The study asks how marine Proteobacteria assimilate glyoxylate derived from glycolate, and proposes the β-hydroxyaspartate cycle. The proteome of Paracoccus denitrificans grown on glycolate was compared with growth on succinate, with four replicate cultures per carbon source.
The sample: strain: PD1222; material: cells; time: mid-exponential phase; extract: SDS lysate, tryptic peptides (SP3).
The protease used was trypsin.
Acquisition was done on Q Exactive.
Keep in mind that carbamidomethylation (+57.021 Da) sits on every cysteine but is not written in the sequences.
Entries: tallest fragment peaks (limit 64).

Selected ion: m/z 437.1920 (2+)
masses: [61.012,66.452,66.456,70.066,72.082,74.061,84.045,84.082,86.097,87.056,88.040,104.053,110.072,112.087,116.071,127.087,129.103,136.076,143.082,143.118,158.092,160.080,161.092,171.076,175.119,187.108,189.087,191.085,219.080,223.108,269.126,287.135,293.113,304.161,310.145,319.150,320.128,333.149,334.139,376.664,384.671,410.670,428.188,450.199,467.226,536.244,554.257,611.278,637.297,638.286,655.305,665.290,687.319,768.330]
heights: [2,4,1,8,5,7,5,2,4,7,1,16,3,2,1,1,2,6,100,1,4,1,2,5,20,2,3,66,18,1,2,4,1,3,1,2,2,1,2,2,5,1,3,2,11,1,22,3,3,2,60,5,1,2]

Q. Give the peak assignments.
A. 175.119 is y1 +R, 304.161 is y2 +E, 467.226 is y3 +Y, 554.257 is y4 +S, 655.305 is y5 +T, 219.080 is b2 +SM, 320.128 is b3 +T, 158.092 is y1-NH3, 287.135 is y2-NH3, 450.199 is y3-NH3, 536.244 is y4-H2O, 637.297 is y5-H2O, 319.150 is y5-H2O(2+), 768.330 is y6-H2O, 384.671 is y6-H2O(2+), 191.085 is a2, 428.188 is precursor-H2O(2+), 161.092 is int. TS-CO, 171.076 is int. TS-H2O, 189.087 is int. TS, 293.113 is int. YE, 74.061 is immonium T, 84.045 is immonium E-H2O, 104.053 is immonium M, 112.087 is immonium R-NH3, 136.076 is immonium Y

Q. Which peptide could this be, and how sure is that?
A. SMTSYER
How sure: very high, 99%
Close rivals: -

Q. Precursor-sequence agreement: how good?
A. The theoretical m/z is 437.1922, which gives an error of -0.4 ppm.